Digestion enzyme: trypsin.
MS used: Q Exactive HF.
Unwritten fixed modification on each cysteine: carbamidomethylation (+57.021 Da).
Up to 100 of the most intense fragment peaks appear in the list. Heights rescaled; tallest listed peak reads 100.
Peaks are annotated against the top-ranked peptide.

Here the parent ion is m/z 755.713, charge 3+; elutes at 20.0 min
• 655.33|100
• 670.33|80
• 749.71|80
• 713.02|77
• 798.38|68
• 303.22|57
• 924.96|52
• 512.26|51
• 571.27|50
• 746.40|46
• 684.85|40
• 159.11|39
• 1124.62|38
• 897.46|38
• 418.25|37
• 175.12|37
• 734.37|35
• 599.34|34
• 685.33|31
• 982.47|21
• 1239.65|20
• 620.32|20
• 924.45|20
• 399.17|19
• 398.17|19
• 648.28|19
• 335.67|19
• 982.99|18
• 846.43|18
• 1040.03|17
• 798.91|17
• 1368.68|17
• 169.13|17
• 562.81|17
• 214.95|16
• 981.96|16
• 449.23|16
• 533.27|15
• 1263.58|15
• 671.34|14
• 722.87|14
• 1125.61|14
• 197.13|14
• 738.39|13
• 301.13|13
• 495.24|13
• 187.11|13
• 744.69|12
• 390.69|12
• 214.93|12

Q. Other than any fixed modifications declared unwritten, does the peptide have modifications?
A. No.

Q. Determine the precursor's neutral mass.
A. Multiplying (m/z − 1.00728) by 3 gives a neutral mass of 2264.117 Da.

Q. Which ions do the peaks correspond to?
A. 159.11 a2, 169.13 internal PV-28, 187.11 b2, 197.13 internal PV, 303.22 y2, 335.67 y5^2, 390.69 y6-18^2, 418.25 y3, 449.23 y7^2, 533.27 y4, 562.81 b10^2, 571.27 y9^2, 620.32 b11^2, 670.33 y5, 684.85 b12^2, 685.33 y11^2, 734.37 b13^2, 749.71 prec-18^3, 798.38 y6, 897.46 y7, 924.45 b16^2, 981.96 b17^2, 1040.03 y17^2, 1124.62 b10, 1239.65 b11, 1368.68 b12

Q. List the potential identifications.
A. SVDKRPVNLDDEVQHDDRK (99%)